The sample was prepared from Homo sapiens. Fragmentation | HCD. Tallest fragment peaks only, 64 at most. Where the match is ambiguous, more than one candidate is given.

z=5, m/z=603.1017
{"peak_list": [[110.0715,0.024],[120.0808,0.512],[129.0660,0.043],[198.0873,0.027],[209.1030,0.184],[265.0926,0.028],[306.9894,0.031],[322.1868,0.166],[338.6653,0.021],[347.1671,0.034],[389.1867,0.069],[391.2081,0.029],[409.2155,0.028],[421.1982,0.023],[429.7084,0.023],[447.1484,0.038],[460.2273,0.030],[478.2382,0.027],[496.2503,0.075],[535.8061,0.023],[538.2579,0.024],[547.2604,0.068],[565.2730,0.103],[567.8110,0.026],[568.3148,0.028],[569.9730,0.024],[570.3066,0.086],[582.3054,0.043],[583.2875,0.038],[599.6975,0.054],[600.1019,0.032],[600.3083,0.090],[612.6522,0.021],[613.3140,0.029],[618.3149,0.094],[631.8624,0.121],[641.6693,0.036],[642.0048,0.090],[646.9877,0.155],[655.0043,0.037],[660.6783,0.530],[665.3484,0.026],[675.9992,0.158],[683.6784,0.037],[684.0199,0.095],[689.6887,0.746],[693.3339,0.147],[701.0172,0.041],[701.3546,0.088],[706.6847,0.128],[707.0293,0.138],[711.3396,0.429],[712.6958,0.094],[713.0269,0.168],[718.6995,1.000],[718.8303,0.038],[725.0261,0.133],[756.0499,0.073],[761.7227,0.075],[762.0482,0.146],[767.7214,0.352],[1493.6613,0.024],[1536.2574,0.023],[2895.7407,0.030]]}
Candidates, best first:
* AHLSSSQFSSGSQSSRDVTSSSRQIRTK | 0.90
PTMs: none
Mass error: -3.2 ppm
Intensity explained: 64%
Cleavages seen: 12 of 27
Protein: Keratin, type I cytoskeletal 14 (KRT14, P02533)
Position in protein: 424-451
Observed mass: 3010.472 Da
Order not shown by the fragments: A1-H2, S12-Q13, S14-D17, V18-K28
Labelled peaks: 631.8624 y11 2+, 569.9730 y15 3+, 641.6693 y17 3+, 660.6783 y18 3+, 689.6887 y19 3+, 718.6995 y20 3+, 767.7214 y21 3+, 209.1030 b2, 322.1868 b3, 409.2155 b4, 496.2503 b5, 583.2875 b6, 711.3396 b7, 429.7084 b8 2+, 391.2081 b4-H2O, 478.2382 b5-H2O, 565.2730 b6-H2O, 693.3339 b7-H2O, 347.1671 b7-H2O 2+, 421.1982 b8-NH3 2+, 599.6975 p-NH3 5+, 110.0715 imm H, 120.0808 imm F